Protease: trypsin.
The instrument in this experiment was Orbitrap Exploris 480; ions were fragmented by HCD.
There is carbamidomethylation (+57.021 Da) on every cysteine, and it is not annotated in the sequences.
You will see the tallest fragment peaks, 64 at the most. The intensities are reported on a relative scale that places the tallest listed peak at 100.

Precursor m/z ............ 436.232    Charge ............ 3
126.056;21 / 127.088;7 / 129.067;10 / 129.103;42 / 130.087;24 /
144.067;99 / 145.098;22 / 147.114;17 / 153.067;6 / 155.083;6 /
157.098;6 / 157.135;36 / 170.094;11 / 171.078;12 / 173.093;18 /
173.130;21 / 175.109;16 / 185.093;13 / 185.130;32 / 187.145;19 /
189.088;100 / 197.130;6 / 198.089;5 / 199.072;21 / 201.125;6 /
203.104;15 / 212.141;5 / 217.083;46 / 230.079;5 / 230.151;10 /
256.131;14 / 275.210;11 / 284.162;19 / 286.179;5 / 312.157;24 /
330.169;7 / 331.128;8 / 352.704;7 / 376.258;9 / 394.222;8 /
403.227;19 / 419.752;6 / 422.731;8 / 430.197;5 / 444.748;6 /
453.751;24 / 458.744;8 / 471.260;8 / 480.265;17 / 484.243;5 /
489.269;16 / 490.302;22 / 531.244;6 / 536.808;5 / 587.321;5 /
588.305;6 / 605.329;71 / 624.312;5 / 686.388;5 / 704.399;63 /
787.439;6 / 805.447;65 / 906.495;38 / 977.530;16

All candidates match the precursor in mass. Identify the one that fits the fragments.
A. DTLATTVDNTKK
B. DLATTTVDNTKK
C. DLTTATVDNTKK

Choice A, DTLATTVDNTKK. A count of matched b and y ions gives 15 for A, 11 for B and 12 for C.

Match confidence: high, 99%
Ions assigned:
129.103 → y1-H2O
130.087 → y1-NH3
145.098 → internal AT-CO
147.114 → y1
155.083 → internal AT-H2O
157.135 → internal LA-CO
173.093 → internal AT
173.130 → internal TV-CO
175.109 → internal TT-CO
185.093 → internal TT-H2O
185.130 → internal LA
189.088 → a2
199.072 → b2-H2O
201.125 → internal TV
203.104 → internal TT
212.141 → internal TK-H2O
217.083 → b2
230.079 → internal DN
230.151 → internal TK
275.210 → y2
286.179 → internal TLA
312.157 → b3-H2O
330.169 → b3
331.128 → internal DNT
352.704 → y6^2+
376.258 → y3
394.222 → y7-H2O^2+
403.227 → y7^2+
430.197 → internal TVDN
444.748 → y8-H2O^2+
453.751 → y8^2+
480.265 → y9-H2O^2+
484.243 → b5-H2O
489.269 → y9^2+
490.302 → y4
536.808 → y10-H2O^2+
587.321 → y5-H2O
588.305 → y5-NH3
605.329 → y5
686.388 → y6-H2O
704.399 → y6
787.439 → y7-H2O
805.447 → y7
906.495 → y8
977.530 → y9